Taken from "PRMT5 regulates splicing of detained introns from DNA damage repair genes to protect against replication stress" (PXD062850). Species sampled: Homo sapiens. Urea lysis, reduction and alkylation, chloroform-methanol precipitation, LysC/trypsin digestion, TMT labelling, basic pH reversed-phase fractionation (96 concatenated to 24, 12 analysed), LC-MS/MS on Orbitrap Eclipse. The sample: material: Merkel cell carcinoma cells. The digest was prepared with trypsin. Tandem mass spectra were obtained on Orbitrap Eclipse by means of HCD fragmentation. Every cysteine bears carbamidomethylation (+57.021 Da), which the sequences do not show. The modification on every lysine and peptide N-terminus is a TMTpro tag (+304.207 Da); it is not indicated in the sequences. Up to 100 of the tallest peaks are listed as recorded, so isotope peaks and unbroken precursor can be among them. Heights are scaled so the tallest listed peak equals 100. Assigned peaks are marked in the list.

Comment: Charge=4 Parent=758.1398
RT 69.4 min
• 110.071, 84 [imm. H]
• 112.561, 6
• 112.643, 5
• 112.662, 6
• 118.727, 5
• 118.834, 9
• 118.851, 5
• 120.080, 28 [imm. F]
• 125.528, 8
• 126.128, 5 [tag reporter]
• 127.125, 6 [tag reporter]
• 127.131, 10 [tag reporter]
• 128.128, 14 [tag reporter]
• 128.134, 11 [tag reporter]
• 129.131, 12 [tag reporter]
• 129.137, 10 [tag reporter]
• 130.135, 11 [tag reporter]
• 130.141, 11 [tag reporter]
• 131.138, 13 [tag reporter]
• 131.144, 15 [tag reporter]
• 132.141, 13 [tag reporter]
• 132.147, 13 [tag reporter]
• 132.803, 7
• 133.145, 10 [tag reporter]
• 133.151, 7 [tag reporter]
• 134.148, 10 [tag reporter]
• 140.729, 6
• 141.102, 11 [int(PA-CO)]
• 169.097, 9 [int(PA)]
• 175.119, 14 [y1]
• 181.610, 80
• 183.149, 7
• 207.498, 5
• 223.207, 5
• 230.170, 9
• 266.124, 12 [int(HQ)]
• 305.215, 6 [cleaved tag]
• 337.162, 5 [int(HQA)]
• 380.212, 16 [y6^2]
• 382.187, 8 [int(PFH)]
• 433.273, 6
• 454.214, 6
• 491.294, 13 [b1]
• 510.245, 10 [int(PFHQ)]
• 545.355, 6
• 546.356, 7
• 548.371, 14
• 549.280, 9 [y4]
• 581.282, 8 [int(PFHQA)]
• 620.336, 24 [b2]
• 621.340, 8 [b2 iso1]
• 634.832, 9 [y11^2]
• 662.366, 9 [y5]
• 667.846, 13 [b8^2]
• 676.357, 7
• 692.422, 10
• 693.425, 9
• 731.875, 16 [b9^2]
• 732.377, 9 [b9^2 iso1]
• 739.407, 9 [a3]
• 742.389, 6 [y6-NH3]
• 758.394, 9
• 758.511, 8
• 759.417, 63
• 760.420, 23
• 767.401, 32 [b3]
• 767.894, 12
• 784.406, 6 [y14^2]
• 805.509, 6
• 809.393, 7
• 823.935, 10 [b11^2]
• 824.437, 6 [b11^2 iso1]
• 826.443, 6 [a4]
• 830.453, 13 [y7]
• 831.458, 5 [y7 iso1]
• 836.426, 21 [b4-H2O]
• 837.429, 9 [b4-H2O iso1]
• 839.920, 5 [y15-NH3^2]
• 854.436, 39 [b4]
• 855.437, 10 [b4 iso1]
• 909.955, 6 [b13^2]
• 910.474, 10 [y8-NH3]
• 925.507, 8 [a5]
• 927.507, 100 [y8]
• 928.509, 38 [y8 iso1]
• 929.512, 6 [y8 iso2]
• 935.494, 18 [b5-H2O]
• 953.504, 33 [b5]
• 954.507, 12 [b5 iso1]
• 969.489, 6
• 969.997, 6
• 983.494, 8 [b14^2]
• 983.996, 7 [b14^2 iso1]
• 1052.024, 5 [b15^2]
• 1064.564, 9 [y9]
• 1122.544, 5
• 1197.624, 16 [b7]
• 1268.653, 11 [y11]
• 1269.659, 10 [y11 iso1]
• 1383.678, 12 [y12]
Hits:
#1 WEFSVPFHQALN[Deamidated]GFHPAPLCTIR | secure, 99%
Mods: deamidation on N12 | Formula: C136[13C]7H206N34[15N]2O35S | Calculated mass: 3028.5343 Da | Matched intensity: 72% | Backbone bonds with an ion: 18 of 22 | Source protein: Damage-control phosphatase ARMT1 (ARMT1, Q9H993) | Species: Homo sapiens | Precursor neutral mass: 3028.530 Da | Residues the ladder does not order: P6-F7, A10-L11, C20-I22